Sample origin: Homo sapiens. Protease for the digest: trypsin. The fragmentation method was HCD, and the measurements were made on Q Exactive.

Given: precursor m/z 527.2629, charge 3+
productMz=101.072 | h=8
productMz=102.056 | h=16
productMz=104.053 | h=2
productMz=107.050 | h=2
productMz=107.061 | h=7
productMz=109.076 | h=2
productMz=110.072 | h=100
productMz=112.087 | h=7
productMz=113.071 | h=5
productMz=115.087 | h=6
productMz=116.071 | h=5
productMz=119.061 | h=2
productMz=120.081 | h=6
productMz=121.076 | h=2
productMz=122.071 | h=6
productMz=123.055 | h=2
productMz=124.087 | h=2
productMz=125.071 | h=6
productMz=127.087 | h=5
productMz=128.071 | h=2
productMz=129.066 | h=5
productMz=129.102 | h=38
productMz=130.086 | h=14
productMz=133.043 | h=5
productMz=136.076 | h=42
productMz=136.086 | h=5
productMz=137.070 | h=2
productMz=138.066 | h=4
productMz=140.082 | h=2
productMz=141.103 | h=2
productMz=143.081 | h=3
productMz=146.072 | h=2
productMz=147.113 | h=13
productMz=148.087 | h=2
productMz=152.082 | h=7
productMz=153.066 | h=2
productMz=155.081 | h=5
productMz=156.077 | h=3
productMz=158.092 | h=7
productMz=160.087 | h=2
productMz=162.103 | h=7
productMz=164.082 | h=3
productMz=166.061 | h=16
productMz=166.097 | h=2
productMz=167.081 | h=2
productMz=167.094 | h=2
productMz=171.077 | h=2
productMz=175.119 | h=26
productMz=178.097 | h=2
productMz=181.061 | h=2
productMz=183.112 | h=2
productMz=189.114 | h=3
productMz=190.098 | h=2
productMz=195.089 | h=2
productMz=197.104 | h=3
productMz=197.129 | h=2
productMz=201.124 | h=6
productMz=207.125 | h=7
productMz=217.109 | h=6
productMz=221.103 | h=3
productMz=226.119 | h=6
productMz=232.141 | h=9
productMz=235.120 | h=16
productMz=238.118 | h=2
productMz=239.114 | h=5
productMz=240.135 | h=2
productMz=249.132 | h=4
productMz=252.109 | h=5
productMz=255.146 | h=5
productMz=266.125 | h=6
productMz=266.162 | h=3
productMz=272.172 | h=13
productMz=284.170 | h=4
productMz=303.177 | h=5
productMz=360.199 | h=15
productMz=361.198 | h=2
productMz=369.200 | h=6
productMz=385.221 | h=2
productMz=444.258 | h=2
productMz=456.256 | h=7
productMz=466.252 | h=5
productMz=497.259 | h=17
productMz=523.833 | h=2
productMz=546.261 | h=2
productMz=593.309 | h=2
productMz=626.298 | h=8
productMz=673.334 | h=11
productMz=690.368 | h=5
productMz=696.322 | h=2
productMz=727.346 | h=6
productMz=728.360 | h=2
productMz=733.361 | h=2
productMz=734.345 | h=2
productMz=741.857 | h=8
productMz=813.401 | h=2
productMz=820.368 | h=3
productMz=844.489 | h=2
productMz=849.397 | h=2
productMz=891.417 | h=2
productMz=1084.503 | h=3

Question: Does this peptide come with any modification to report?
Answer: None.

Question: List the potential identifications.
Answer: PHGRLEYTEHQGR (confidence 99%)

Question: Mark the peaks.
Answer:
y1: 175.119
y2: 232.141
y3: 360.199
y4: 497.259
y4 2+: 249.132
y5: 626.298
y6: 727.346
y11 2+: 673.334
y12 2+: 741.857
b2: 235.120
b6: 690.368
y1-NH3: 158.092
b2-H2O: 217.109
a2: 207.125
internal HG-CO: 167.094
internal HG: 195.089
internal HQ: 266.125
internal GRLE: 456.256
immonium Q: 101.072
immonium E: 102.056
immonium H: 110.072
immonium R-NH3: 112.087
immonium Y: 136.076

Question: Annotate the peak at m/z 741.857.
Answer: The peak at m/z 741.857 is assigned to y12 2+, which represents the last 12 residues (HGRLEYTEHQGR), charge 2+.